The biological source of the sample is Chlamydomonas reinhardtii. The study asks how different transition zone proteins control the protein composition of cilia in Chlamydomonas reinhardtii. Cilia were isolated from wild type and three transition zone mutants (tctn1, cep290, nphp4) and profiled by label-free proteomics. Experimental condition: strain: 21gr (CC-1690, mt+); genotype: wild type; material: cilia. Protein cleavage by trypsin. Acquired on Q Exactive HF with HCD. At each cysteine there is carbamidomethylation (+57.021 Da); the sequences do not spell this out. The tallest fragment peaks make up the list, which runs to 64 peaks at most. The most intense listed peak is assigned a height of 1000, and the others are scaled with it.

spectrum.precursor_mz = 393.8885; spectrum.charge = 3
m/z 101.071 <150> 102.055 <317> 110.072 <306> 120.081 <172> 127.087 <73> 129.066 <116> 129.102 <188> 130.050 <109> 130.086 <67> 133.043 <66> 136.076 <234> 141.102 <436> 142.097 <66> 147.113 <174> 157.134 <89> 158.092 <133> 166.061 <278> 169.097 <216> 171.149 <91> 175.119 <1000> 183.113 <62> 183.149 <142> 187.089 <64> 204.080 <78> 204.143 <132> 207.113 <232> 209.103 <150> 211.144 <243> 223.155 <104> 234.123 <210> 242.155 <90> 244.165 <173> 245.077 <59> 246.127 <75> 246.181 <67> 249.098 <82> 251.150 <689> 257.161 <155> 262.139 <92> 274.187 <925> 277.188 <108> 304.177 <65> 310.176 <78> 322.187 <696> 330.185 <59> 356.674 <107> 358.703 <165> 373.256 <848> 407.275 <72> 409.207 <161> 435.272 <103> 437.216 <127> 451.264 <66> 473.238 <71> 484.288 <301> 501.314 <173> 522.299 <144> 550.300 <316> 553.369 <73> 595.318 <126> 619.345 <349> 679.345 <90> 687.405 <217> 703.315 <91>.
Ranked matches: {"IHALDEQVVR": "99%"}
Modifications: none | Chemical formula: C51H86N16O16 | Mass error: +2.5 ppm | Intensity explained: 53% | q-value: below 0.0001 | Source protein: Flagellar-associated protein 59 (FAP59, A0A0A1H1F6) | Protein positions: 447-456 | Taxon: Chlamydomonas reinhardtii | Order not shown by the fragments: I1-H2
Peak labels: y1+ at 175.12 | y2+ at 274.19 | y3+ at 373.26 | y4+ at 501.31 | b2+ at 251.15 | b3+ at 322.19 | b4+ at 435.27 | b5+ at 550.30 | b6+ at 679.35 | y1-NH3+ at 158.09 | y2-NH3+ at 257.16 | y4-NH3+ at 484.29 | b3-H2O+ at 304.18 | a2+ at 223.16 | a4+ at 407.28 | int. HA at 209.10 | int. DE at 245.08 | int. HALD at 437.22 | immonium Q at 101.07 | immonium E at 102.06 | immonium H at 110.07